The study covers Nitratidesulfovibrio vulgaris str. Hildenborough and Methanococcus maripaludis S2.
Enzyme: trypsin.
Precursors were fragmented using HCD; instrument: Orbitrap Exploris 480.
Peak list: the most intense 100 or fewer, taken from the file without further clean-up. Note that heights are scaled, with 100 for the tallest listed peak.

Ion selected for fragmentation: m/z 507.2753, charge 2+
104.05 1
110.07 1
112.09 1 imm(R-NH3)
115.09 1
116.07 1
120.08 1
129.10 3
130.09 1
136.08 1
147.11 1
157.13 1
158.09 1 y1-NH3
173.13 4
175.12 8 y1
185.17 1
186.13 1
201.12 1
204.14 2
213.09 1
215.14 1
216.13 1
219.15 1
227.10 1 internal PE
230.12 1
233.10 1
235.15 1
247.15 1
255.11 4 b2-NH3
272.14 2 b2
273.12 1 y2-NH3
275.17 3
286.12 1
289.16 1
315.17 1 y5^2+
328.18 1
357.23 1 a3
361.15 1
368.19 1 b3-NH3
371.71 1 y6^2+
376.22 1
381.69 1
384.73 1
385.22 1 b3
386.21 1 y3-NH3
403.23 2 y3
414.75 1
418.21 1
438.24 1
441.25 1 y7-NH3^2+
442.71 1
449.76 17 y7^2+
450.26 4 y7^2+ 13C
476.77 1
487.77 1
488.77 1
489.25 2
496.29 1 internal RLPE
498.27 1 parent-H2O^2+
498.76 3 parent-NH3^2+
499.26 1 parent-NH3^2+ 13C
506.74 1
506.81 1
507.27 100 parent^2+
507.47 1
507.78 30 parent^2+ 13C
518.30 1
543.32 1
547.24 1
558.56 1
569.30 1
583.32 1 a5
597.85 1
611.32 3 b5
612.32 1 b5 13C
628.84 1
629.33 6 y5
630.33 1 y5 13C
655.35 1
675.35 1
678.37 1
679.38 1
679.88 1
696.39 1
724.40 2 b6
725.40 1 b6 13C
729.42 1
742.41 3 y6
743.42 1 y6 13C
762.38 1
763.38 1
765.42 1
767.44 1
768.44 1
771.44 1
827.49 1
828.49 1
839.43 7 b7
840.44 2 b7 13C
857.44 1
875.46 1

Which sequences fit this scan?
* DRLPEIDR - 99%

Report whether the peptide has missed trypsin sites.
Missed after R2; count 1.

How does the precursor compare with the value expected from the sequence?
Since the calculated m/z is 507.2724, the error works out to +5.8 ppm.